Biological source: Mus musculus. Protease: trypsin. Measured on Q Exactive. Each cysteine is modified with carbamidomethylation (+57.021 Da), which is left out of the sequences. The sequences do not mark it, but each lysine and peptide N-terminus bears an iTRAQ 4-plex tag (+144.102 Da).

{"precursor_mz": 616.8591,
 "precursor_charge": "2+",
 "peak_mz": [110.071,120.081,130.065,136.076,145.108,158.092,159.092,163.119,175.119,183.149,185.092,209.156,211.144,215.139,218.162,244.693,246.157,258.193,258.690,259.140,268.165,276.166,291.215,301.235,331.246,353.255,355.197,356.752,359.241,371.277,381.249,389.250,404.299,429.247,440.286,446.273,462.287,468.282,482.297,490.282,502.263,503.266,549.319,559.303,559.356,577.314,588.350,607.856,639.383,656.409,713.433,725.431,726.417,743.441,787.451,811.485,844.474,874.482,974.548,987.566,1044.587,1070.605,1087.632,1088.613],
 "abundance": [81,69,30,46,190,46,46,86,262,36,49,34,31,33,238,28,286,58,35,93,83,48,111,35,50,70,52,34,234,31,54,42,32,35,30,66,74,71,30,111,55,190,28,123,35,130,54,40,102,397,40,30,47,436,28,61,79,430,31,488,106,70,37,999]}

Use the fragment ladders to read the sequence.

Taking the precursor at m/z 616.8591 with its charge of 2+, we get a neutral mass of 1231.704 Da.

The y series goes from the C-terminus, and its starting value is water plus a proton (19.018):
y1 175.119: +156.101 = R
y2 276.166: +101.047 = T
y3 389.250: +113.084 = L/I
y4 446.273: +57.023 = G
y5 559.356: +113.083 = L/I
y6 656.409: +97.053 = P
y7 743.441: +87.032 = S
y8 874.482: +131.041 = M
y9 987.566: +113.084 = L/I
Beyond the last y ion, up to the whole peptide (MH+): 245.14 = T with the terminal +144.10

For the b series, read from the N-terminus and start from a proton (1.007):
b1 246.157: +245.150 = T with the terminal +144.10
b2 359.241: +113.084 = L/I
b3 490.282: +131.041 = M
b4 577.314: +87.032 = S
b6 787.451: +210.137 = possibly L/I + P (order not shown)
b7 844.474: +57.023 = G
What is left from the last b ion to MH+ less water: 370.23 = an unread stretch

The matching sequence is TLMSPLGITR, which has a calculated mass of 1231.708 Da. Note that the steps do not separate L from I.

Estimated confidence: high, 99%
Peak annotations:
175.119	y1
276.166	y2
389.250	y3
446.273	y4
559.356	y5
656.409	y6
743.441	y7
874.482	y8
987.566	y9
246.157	b1
359.241	b2
490.282	b3
577.314	b4
787.451	b6
844.474	b7
158.092	y1-NH3
259.140	y2-NH3
429.247	y4-NH3
639.383	y6-NH3
725.431	y7-H2O
726.417	y7-NH3
559.303	b4-H2O
218.162	a1
331.246	a2
462.287	a3
549.319	a4
607.856	precursor-H2O++
183.149	internal PL-CO
185.092	internal SP
211.144	internal PL
215.139	internal IT
268.165	internal PLG
355.197	internal SPLG
381.249	internal PLGI
482.297	internal PLGIT
145.108	tag ion